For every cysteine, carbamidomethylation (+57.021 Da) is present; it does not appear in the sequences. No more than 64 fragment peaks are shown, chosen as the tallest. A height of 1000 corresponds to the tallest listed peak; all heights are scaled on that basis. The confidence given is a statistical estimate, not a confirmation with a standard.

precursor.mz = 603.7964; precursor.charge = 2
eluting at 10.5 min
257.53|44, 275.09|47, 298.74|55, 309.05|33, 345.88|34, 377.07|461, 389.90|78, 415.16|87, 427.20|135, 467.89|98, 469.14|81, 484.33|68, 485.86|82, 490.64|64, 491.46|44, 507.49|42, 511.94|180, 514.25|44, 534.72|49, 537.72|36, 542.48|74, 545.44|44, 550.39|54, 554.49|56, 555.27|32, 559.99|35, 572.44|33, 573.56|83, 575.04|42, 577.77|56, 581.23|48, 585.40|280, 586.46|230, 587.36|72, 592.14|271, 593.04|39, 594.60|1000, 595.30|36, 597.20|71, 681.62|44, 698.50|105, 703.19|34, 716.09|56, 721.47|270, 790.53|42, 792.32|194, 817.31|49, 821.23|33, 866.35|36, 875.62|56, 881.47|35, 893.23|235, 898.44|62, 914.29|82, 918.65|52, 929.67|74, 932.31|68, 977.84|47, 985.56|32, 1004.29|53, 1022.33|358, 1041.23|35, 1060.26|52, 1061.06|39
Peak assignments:
y2: 275.09
b4: 415.16
y9(2+): 511.94
y5: 592.14
y5+i: 593.04
prec-H2O(2+): 594.60
b6-H2O: 597.20
y6-H2O: 703.19
b7: 716.09
y6: 721.47
y7: 792.32
b8: 817.31
y8: 893.23
b9-H2O: 914.29
b9: 932.31
y9-H2O: 1004.29
y9: 1022.33
b10: 1060.26
Candidate sequences: {"ALETAETTDQK": "firm, 99%"}
Molecular formula: C49H83N13O22; Error: +0.6 ppm; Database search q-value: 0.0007; Protein's organism: Trichococcus patagoniensis; Precursor neutral mass: 1205.578 Da

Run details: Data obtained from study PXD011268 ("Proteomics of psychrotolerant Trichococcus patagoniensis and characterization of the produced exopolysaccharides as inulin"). organism=Trichococcus patagoniensis. Proteins were subjected to digestion with trypsin. These are CID spectra acquired on LTQ Orbitrap. The fragment scans are low resolution (about ±0.5 m/z).